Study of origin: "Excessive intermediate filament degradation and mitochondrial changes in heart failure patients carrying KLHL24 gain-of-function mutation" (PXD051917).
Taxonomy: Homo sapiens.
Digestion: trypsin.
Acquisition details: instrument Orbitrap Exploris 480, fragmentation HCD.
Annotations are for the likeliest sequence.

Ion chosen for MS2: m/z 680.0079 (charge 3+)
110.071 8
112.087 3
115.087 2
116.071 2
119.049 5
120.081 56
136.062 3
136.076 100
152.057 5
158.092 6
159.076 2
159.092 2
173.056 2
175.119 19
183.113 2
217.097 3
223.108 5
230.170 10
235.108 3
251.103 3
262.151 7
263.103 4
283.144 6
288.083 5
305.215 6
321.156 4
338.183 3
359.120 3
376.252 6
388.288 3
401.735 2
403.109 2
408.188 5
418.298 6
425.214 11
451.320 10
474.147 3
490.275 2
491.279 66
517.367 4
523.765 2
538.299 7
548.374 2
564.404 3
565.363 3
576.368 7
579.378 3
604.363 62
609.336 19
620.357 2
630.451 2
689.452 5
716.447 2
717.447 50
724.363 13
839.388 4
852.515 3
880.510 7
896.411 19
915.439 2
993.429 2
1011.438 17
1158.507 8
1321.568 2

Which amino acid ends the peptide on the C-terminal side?
Arginine [R].

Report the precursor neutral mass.
From (m/z − 1.00728) × 3 we get 2037.002 Da.

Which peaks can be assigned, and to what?
y1 +R	175.119
y2 +Y	338.183
y3 +S	425.214
y4 +I	538.299
y5 +A	609.336
y6 +D	724.363
y7 +D	839.388
y8 +G	896.411
y9 +D	1011.438
y10 +F	1158.507
y11 +Y	1321.568
b1 +[+304.2071]-A	376.252
b2 +D	491.279
b3 +I	604.363
b4 +L	717.447
b5 +Y	880.510
y1-NH3	158.092
y2-NH3	321.156
y3-NH3	408.188
y9-H2O	993.429
a3	576.368
a4	689.452
a5	852.515
int(DG)	173.056
int(SY-CO)	223.108
int(FD-CO)	235.108
int(SY)	251.103
int(FD)	263.103
int(DGD)	288.083
int(GDDA)	359.120
int(DGDD)	403.109
immonium R-NH3	112.087
immonium F	120.081
immonium Y	136.076
tag ion	305.215

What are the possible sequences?
[+304.2071]-ADILYFDGDDAISYR, very high, 99%